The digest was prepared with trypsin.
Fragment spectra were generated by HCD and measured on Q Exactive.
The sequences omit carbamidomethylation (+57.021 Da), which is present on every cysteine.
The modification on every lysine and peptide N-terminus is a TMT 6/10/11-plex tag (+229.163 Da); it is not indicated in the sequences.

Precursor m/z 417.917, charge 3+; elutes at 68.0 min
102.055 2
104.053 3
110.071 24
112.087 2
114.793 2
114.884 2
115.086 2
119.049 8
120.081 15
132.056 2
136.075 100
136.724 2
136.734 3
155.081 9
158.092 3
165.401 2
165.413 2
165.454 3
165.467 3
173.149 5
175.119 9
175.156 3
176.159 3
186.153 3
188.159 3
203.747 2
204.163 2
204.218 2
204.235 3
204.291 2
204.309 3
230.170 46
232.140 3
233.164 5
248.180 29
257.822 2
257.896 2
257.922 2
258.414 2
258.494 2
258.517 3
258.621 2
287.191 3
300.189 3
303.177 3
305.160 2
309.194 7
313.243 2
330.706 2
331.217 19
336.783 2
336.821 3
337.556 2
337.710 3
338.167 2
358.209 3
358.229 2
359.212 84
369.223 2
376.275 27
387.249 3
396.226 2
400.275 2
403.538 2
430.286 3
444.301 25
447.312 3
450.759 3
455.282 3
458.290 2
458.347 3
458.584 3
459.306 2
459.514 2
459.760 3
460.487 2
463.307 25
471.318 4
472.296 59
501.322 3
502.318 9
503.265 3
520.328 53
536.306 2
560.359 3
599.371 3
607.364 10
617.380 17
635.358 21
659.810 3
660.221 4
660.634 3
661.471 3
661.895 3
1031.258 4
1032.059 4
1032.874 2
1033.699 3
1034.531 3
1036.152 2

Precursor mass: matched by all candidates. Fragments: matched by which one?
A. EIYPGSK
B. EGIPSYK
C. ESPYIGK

Choose A, EIYPGSK.

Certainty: secure, 99%
Peaks accounted for:
Imm-Y	136.08
b1	359.21
b2	472.30
y3	520.33
cleaved tag	230.17
y1	376.28
y2	463.31
a2	444.30
b3	635.36
a1	331.22
y4	617.38
a3	607.36
y3-18	502.32
internal-PG	155.08
y4^2+	309.19
y4-18	599.37
y4-18^2+	300.19
Imm-E	102.06